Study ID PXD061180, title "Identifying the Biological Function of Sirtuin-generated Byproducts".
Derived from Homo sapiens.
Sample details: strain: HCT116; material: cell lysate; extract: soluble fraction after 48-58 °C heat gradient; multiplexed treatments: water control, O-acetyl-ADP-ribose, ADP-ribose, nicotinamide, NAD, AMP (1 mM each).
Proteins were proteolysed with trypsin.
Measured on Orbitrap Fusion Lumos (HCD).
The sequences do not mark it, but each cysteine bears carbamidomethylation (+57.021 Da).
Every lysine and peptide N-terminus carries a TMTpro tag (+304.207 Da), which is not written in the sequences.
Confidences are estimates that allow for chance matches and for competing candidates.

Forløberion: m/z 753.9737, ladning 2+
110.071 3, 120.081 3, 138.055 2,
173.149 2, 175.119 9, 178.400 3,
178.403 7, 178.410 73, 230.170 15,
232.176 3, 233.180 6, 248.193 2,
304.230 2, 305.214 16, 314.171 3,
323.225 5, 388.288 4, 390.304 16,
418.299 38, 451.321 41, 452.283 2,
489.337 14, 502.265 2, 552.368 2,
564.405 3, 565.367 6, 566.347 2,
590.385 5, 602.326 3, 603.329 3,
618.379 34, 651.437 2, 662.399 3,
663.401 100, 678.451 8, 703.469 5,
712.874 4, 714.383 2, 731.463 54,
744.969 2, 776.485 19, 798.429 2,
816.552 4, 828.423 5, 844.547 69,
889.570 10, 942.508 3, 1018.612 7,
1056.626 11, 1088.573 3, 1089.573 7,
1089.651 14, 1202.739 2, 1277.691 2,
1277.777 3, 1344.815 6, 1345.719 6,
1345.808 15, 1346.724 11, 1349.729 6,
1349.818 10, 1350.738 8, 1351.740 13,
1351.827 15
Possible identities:
* IAELLPDK | confident, 99%
Calculated monoisotopic mass: 1505.9314 Da | Matched intensity: 61% | Backbone bonds with an ion: 7 of 7 | Protein match: Protein PRRC1 (PRRC1, Q96M27) | Species: Homo sapiens | Observed mass: 1505.933 Da | Order not shown by the fragments: none
Matched peaks:
- intact tag, 305.214
- internal AEL, 314.171
- a1, 390.304
- b1, 418.299
- y1, 451.321
- b2, 489.337
- y2, 566.347
- a3, 590.385
- b3, 618.379
- y3, 663.401
- a4, 703.469
- b4, 731.463
- precursor-H2O++, 744.969
- y4, 776.485
- a5, 816.552
- b5, 844.547
- y5, 889.570
- y6, 1018.612
- b7, 1056.626
- y7, 1089.651